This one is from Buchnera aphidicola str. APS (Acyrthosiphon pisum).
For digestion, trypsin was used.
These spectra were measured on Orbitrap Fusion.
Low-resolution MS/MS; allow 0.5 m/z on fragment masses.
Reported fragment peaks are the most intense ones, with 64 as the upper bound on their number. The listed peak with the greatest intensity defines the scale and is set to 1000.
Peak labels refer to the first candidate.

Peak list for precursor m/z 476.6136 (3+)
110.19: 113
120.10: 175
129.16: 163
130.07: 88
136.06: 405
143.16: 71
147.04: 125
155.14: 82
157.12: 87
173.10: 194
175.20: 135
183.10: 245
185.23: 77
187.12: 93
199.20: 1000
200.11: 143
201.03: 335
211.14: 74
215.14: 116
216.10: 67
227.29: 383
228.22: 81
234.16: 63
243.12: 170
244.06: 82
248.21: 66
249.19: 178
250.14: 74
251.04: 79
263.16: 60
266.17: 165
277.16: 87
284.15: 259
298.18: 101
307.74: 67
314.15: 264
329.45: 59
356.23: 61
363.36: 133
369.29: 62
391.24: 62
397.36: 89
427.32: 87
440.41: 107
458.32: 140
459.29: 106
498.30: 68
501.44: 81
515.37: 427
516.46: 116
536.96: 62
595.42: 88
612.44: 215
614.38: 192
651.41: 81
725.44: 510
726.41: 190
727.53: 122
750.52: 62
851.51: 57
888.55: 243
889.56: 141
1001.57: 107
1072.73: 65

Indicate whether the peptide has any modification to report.
Modifications to report: none.

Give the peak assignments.
  147.04 y1
  284.15 y2
  397.36 y3
  498.30 y4
  612.44 y5
  725.44 y6
  363.36 y6^2+
  888.55 y7
  1001.57 y8
  501.44 y8^2+
  1072.73 y9
  536.96 y9^2+
  227.29 b2
  356.23 b3
  427.32 b4
  129.16 y1-18
  266.17 y2-18
  595.42 y5-17
  199.20 a2
  110.19 immonium H
  136.06 immonium Y
  726.41 y6 M+1
  889.56 y7 M+1

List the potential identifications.
IIEALYLNTLHK - near certain

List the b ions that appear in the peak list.
b2, b3 and b4.

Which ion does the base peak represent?
The signal at m/z 199.20 is annotated a2: the first 2 residues (II), charge 1+, minus CO.

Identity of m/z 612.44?
The signal at m/z 612.44 is annotated y5: the last 5 residues (NTLHK), charge 1+.